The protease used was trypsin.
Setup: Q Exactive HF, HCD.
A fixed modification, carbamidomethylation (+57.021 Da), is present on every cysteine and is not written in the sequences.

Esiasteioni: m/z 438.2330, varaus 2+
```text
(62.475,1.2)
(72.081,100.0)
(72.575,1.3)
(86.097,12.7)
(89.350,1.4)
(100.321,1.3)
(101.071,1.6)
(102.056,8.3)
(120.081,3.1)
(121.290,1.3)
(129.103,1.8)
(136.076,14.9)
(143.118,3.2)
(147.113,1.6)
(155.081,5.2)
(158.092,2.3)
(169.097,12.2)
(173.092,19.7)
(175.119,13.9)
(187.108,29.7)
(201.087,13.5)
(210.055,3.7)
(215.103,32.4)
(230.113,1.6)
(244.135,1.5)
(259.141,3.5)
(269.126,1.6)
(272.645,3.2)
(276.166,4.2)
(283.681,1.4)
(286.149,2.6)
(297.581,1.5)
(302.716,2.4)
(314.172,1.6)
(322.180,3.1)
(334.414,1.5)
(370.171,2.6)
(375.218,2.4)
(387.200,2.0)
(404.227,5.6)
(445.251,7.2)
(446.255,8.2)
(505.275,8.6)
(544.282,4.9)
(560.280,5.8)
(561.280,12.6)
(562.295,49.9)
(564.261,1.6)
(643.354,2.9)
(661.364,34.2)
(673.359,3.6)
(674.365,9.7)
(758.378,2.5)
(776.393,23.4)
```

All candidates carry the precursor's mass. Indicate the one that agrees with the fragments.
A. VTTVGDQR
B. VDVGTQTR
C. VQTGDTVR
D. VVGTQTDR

Best fit: B

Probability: 99%
Annotated peaks:
  72.081 imm(V)
  101.071 imm(Q)
  158.092 y1-17
  175.119 y1
  187.108 a2
  215.103 b2
  230.113 internal TQ
  244.135 y4-18(2+)
  259.141 y2-17
  272.645 y5-18(2+)
  276.166 y2
  314.172 b3
  322.180 y6-18(2+)
  387.200 y3-17
  404.227 y3
  505.275 y4
  544.282 y5-18
  562.295 y5
  643.354 y6-18
  661.364 y6
  758.378 y7-18
  776.393 y7